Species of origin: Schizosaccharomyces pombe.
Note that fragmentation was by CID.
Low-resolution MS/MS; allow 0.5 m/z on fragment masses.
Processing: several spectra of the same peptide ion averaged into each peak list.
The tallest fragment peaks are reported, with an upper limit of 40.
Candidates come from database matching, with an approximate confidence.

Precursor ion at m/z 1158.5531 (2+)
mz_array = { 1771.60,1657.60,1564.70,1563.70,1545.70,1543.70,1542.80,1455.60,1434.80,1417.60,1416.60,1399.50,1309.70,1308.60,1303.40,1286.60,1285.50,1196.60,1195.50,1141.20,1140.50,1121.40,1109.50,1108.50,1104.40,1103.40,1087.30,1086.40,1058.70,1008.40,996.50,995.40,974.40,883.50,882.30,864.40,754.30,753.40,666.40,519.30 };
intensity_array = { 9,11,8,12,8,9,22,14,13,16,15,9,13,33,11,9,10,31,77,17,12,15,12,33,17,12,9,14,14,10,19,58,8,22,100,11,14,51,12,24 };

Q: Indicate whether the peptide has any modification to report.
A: No.

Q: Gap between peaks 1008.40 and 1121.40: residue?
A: Gap of 113.00 observed, consistent with residue mass 113.08 for leucine or isoleucine (L/I).

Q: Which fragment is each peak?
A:
  882.30 y7
  1195.50 y10
  995.40 y8
  753.40 y6
  1308.60 y11
  1108.50 y9
  1196.60 y10 M+1
  519.30 y4
  1542.80 y13
  996.50 y8 M+1
  1104.40 b10-NH3
  1417.60 b13-NH3
  1416.60 b13-H2O
  1121.40 b10
  1455.60 y12
  754.30 y6 M+1
  1058.70 y18++
  1309.70 y11 M+1
  1434.80 b13
  1103.40 b10-H2O
  666.40 y5
  1563.70 b14
  1109.50 y9 M+1
  1657.60 y14
  864.40 y7-H2O
  1008.40 b9
  1543.70 y13 M+1
  1771.60 y15
  1564.70 b14 M+1
  1545.70 b14-H2O

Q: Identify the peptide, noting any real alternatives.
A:
* SLTNENDSFLSLIESFSQER, confident

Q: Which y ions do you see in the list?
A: y4, y5, y6, y7, y8, y9, y10, y11, y12, y13, y14, y15 and y18.

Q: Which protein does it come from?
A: Chromatin structure-remodeling complex subunit rsc9 (rsc9, Q9P7W8), residues 18 to 37.